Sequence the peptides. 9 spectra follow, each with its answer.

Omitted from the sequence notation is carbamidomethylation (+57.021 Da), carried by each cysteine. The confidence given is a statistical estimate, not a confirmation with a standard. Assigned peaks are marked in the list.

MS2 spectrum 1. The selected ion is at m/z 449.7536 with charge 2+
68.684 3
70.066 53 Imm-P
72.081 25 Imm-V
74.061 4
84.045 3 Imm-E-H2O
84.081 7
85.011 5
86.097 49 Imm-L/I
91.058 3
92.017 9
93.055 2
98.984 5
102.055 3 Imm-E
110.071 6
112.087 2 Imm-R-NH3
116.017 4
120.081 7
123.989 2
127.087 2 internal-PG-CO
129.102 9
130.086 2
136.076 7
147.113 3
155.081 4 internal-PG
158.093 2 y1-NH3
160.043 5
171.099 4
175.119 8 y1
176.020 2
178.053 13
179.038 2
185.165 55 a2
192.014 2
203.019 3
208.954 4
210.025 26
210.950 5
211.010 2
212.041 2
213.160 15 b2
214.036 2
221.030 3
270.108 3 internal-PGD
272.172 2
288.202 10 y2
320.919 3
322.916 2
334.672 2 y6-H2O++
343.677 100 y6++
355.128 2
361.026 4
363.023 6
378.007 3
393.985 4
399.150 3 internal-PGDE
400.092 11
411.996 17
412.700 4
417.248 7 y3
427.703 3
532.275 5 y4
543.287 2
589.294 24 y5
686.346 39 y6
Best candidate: LVPGDELR [almost certain, 99%]
Share of listed intensity explained: 66%
Backbone bonds with an ion: 6 of 7
Source protein: Regulator of nonsense transcripts 1 homolog (UPF1, Q9FJR0)
Measured neutral mass: 897.493 Da

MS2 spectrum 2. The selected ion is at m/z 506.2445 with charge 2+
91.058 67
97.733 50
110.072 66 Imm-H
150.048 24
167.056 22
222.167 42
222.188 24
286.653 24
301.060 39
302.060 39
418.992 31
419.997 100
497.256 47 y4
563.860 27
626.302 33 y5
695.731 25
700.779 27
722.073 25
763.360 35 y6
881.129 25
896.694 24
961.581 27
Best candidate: FTHEGHQR [highly likely, 90%]
Share of listed intensity explained: 22%
Backbone bonds with an ion: 3 of 7
Measured neutral mass: 1010.474 Da

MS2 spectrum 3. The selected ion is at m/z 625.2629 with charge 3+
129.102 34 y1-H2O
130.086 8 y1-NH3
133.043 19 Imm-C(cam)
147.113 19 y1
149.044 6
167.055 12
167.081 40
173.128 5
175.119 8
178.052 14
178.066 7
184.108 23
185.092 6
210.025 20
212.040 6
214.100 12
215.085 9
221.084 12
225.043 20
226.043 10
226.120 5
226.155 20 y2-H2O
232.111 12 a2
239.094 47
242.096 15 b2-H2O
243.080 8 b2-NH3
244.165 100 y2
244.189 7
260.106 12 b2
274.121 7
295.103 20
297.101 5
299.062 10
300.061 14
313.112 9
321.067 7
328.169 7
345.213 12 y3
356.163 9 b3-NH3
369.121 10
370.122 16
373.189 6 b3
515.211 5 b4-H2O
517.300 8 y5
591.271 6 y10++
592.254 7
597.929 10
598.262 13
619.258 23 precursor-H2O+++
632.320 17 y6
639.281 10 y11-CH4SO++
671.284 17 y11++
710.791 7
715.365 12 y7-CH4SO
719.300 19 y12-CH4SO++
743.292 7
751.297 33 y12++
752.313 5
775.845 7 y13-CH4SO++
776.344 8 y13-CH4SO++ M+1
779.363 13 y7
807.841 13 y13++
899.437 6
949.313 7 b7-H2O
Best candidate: QMICCCNKM[+15.9949]DATTPK [almost certain, 99%]
Share of listed intensity explained: 52%
Backbone bonds with an ion: 10 of 14
Measured neutral mass: 1872.767 Da

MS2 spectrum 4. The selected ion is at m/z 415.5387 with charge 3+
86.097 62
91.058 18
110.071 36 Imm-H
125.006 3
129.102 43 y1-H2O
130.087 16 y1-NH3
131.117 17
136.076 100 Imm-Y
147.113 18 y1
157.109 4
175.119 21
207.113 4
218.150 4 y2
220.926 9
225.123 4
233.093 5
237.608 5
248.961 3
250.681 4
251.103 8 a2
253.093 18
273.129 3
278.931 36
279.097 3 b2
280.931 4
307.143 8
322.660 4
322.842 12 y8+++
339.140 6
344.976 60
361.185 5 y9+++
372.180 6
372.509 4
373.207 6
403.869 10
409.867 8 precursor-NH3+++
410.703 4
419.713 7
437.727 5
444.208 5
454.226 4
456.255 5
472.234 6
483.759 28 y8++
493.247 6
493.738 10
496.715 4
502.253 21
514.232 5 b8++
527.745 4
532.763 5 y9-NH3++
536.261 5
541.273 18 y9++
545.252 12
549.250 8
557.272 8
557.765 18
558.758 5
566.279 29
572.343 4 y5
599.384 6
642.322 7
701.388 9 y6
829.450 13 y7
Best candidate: YDHQERPTAK [almost certain, 99%]
Share of listed intensity explained: 40%
Backbone bonds with an ion: 7 of 9
Measured neutral mass: 1243.594 Da

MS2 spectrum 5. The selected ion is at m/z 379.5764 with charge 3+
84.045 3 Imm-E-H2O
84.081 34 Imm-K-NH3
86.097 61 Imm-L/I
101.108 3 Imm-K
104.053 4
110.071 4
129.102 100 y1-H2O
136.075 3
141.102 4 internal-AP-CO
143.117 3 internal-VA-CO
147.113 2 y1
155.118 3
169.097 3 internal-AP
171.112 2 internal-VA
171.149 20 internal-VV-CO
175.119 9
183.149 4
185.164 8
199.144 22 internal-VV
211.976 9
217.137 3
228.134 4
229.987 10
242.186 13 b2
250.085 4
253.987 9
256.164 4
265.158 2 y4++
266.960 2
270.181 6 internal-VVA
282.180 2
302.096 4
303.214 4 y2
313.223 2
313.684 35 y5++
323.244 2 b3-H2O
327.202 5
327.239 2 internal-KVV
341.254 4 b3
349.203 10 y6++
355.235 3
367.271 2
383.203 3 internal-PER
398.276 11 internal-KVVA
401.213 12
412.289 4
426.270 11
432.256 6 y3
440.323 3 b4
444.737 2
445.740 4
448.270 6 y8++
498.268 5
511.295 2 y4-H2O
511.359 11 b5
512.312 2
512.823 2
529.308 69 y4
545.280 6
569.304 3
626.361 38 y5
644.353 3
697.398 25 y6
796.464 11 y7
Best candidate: IKVVAPPERK [almost certain, 99%]
Share of listed intensity explained: 77%
Backbone bonds with an ion: 8 of 9
Measured neutral mass: 1135.707 Da

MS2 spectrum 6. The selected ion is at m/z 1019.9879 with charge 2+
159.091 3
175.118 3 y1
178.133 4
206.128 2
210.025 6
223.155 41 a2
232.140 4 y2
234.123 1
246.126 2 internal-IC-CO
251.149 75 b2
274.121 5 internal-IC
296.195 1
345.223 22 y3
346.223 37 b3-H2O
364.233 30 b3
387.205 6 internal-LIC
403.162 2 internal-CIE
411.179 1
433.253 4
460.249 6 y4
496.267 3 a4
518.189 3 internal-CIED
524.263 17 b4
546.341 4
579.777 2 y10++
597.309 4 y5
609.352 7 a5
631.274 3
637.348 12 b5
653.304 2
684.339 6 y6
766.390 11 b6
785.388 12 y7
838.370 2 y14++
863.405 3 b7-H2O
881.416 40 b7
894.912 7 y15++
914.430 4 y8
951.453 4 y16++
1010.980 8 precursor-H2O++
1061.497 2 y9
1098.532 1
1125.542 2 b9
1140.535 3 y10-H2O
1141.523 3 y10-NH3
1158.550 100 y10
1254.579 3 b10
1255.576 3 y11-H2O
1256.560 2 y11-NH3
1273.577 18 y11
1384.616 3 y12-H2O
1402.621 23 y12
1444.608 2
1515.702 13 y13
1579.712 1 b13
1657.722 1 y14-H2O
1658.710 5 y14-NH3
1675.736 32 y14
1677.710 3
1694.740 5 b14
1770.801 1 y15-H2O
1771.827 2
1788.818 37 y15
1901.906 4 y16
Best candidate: HLICIEDPFETSHDLGR [almost certain, 99%]
Share of listed intensity explained: 94%
Backbone bonds with an ion: 16 of 16
Measured neutral mass: 2037.961 Da

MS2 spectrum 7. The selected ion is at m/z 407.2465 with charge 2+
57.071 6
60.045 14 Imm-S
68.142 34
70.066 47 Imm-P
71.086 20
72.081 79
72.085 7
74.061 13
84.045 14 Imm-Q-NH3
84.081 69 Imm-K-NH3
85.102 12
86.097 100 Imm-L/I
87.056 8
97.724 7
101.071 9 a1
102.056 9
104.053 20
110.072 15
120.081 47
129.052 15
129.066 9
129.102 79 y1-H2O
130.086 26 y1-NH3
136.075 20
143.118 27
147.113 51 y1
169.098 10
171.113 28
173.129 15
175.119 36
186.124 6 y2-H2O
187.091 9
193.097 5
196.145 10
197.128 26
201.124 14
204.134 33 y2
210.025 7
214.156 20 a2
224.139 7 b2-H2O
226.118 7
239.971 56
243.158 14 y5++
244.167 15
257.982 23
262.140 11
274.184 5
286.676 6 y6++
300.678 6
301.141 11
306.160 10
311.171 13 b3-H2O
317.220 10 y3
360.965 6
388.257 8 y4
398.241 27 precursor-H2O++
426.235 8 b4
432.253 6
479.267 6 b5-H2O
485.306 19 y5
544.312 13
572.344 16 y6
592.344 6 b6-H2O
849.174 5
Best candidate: QISPAIGK [almost certain, 99%]
Share of listed intensity explained: 47%
Backbone bonds with an ion: 6 of 7
Measured neutral mass: 812.478 Da

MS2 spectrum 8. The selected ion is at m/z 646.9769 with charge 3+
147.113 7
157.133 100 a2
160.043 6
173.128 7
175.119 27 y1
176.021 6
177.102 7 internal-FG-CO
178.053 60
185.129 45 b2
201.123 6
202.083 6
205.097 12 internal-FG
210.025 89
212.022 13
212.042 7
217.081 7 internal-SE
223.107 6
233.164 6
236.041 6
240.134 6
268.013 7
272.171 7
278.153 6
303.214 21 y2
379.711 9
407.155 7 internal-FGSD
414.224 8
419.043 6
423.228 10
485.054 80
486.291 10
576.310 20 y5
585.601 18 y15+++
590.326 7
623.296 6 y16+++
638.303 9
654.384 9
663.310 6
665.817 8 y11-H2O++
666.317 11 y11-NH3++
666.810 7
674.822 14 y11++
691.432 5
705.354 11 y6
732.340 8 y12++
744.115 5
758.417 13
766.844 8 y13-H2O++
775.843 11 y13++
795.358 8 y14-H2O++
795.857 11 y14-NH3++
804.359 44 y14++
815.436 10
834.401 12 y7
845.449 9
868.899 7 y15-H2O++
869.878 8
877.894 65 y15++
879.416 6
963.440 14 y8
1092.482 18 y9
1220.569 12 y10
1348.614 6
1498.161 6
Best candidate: ALFGSDQKEEEEGSEKR [highly likely, 90%]
Share of listed intensity explained: 52%
Backbone bonds with an ion: 14 of 16
Measured neutral mass: 1937.909 Da

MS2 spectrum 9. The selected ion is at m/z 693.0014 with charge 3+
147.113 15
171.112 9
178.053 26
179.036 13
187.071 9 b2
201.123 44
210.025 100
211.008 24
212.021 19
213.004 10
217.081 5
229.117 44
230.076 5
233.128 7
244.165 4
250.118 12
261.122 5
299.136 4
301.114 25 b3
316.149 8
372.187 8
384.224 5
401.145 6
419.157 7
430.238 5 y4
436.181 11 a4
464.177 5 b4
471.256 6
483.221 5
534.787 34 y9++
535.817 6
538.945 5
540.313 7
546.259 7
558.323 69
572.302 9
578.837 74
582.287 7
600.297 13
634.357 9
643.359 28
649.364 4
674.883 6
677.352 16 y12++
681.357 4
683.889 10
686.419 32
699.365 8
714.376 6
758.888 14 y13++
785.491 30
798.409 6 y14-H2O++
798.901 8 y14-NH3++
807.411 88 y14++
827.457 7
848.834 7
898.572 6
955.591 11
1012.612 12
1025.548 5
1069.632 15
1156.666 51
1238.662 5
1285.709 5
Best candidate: ADNYPYGIDFPTHRPTGR [highly likely, 90%]
Share of listed intensity explained: 21%
Backbone bonds with an ion: 7 of 17
Measured neutral mass: 2075.982 Da

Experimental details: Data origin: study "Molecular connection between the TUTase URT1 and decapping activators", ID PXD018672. Species sampled: Arabidopsis thaliana. Proteolysis was carried out with trypsin.